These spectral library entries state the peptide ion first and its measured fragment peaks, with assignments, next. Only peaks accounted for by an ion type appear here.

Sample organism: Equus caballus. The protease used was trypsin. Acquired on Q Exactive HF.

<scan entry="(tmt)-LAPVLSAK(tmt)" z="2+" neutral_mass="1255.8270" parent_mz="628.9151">
<mz_array>169.097 169.133 197.128 230.170 268.165 310.212 315.259 343.254 365.238 376.275 386.296 414.291 447.312 511.345 534.345 582.417 610.412 647.429 723.495 746.498 810.527 843.550 881.563 914.587</mz_array>
<intensity_array>3 4 5 100 3 2 23 48 2 28 10 44 12 2 21 4 9 17 7 4 4 45 3 18</intensity_array>
<ann>"int. AP" "int. PV-CO" "int. PV" "intact tag" "int. APV" "int. PVL" "a1+" "b1+" "y5-NH3++" "y1+" "a2+" "b2+" "y2+" "b3+" "y3+" "a4+" "b4+" "y4+" "b5+" "y5+" "b6+" "y6+" "b7+" "y7+"</ann>
</scan>
How sure: 0.99

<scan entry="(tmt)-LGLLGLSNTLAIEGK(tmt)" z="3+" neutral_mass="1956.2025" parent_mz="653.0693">
<mz_array>157.133 185.128 187.144 198.087 202.082 215.139 216.098 230.170 243.133 285.119 303.130 343.254 376.275 400.275 433.297 485.364 513.359 544.329 562.339 626.443 675.423 683.465 746.460 768.555 796.548 855.587 859.545 865.570 883.581 997.623 1070.676 1080.661 1098.672 1211.754 1282.795</mz_array>
<intensity_array>12 7 5 11 7 8 12 34 4 18 10 6 27 7 100 7 31 10 94 29 48 71 52 11 50 4 8 9 29 20 4 18 16 6 7</intensity_array>
<ann>"int. LA-CO" "int. LA" "int. TL-CO" "int. NT-H2O" "int. SN" "int. TL" "int. NT" "intact tag" "int. IE" "int. SNT-H2O" "int. SNT" "b1+" "y1+" "b2+" "y2+" "a3+" "b3+" "y3-H2O+" "y3+" "b4+" "y4+" "b5+" "y5+" "a6+" "b6+" "a7+" "y6+" "b7-H2O+" "b7+" "b8+" "a9+" "b9-H2O+" "b9+" "b10+" "b11+"</ann>
</scan>
How sure: 0.99

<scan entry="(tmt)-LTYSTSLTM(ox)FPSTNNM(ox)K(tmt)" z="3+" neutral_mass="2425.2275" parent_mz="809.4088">
<mz_array>120.081 136.076 157.097 167.081 185.092 230.170 249.090 315.259 343.254 376.275 444.302 459.312 486.768 518.768 523.311 573.355 607.365 637.353 676.386 687.398 694.397 751.394 777.434 788.449 795.444 852.444 854.483 864.466 875.478 882.476 939.474 967.565 972.530 977.550 995.560 1036.529 1078.598 1096.609 1119.602 1179.643 1183.596 1243.643</mz_array>
<intensity_array>52 13 12 22 13 100 16 10 20 57 19 22 12 20 12 23 31 16 8 21 33 14 24 14 45 10 12 44 26 83 15 9 93 20 32 48 35 26 10 8 9 12</intensity_array>
<ann>"imm F" "imm Y" "int. PS-CO" "int. PS-H2O" "int. PS" "intact tag" "int. TM(ox)" "a1+" "b1+" "y1+" "b2+" "y2-CH4SO+" "y7-CH4SO++" "y7++" "y2+" "y3-CH4SO+" "b3+" "y3+" "b4-H2O+" "y4-CH4SO+" "b4+" "y4+" "b5-H2O+" "y5-CH4SO+" "b5+" "y5+" "a6+" "b6-H2O+" "y6-CH4SO+" "b6+" "y6+" "a7+" "y7-CH4SO+" "b7-H2O+" "b7+" "y7+" "b8-H2O+" "b8+" "y8-CH4SO+" "b9-CH4SO+" "y8+" "b9+"</ann>
</scan>
How sure: 0.99

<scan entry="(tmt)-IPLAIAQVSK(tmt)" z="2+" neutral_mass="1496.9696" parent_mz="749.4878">
<mz_array>183.149 200.103 211.144 230.170 282.181 313.187 315.259 343.254 376.276 395.265 440.307 463.308 466.302 525.396 553.391 562.376 578.370 594.362 596.434 624.428 673.409 690.435 737.512 761.472 808.550 874.555 936.607 945.594 1035.677 1058.674 1155.730</mz_array>
<intensity_array>6 2 7 100 20 2 51 64 11 6 2 18 4 2 6 13 2 5 2 11 3 12 5 22 4 9 4 9 2 3 45</intensity_array>
<ann>"int. PL-CO" "int. AQ" "int. PL" "intact tag" "int. PLA" "int. IAQ" "a1+" "b1+" "y1+" "int. PLAI" "b2+" "y2+" "int. PLAIA" "a3+" "b3+" "y3+" "y9++" "int. PLAIAQ" "a4+" "b4+" "y4-NH3+" "y4+" "b5+" "y5+" "b6+" "y6+" "b7+" "y7+" "b8+" "y8+" "y9+"</ann>
</scan>
How sure: 0.99

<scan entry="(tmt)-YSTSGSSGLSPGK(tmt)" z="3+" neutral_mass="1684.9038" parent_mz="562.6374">
<mz_array>136.076 143.118 145.061 155.081 157.097 171.113 185.092 201.123 230.170 258.145 265.678 309.194 365.237 376.276 393.233 433.297 480.265 530.350 553.317 581.314 617.382 650.333 668.345 707.356 725.367 784.404 794.387 812.399 871.437 881.418 899.432 928.459 938.441 956.452 1041.543 1069.537 1156.566</mz_array>
<intensity_array>12 6 5 3 8 3 4 4 65 4 50 4 5 32 11 69 10 100 3 12 32 5 14 5 19 7 6 14 4 4 14 6 7 49 6 6 3</intensity_array>
<ann>"imm Y" "int. GL-CO" "int. SG" "int. PG" "int. SP-CO" "int. GL" "int. SP" "int. LS" "intact tag" "int. SGL" "y3++" "y4++" "a1+" "y1+" "b1+" "y2+" "b2+" "y3+" "a3+" "b3+" "y4+" "b4-H2O+" "b4+" "b5-H2O+" "b5+" "a6+" "b6-H2O+" "b6+" "a7+" "b7-H2O+" "b7+" "a8+" "b8-H2O+" "b8+" "a9+" "b9+" "b10+"</ann>
</scan>
How sure: 0.99